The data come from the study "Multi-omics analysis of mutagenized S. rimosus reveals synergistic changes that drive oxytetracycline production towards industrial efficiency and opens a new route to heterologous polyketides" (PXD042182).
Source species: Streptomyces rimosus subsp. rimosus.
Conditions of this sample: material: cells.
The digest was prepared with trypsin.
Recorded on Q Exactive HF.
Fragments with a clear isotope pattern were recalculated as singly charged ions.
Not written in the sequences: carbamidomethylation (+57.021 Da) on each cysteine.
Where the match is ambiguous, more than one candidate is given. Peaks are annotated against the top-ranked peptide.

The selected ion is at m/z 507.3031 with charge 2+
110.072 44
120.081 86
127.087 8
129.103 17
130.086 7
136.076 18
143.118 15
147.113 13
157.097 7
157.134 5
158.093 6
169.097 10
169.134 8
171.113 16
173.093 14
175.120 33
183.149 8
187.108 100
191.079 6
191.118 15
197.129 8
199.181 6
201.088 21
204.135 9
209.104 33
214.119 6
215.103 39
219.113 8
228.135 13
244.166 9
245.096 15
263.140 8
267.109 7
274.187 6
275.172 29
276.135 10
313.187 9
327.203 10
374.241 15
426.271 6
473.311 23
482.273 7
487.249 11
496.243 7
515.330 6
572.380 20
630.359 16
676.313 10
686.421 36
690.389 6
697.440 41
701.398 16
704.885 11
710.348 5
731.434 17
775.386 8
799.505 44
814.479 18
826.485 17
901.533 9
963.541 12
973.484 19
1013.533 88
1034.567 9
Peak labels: 147.113 y1 +K | 204.135 y2 +G | 275.172 y3 +A | 374.241 y4 +V | 473.311 y5 +V | 572.380 y6 +V | 686.421 y7 +N | 799.505 y8 +L | 215.103 b2 +DV | 129.103 y1-18 | 130.086 y1-17 | 187.108 a2 | 228.135 int(VAG) | 313.187 int(NVV) | 327.203 int(VLN) | 426.271 int(VLNV)
Rank 1: DVLNVVVAGK [99%]
Mass error: -0.0 ppm; Explained intensity: 34%; Bonds covered: 8 of 9; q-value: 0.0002; Organism: Streptomyces rimosus; Precursor neutral mass: 1012.592 Da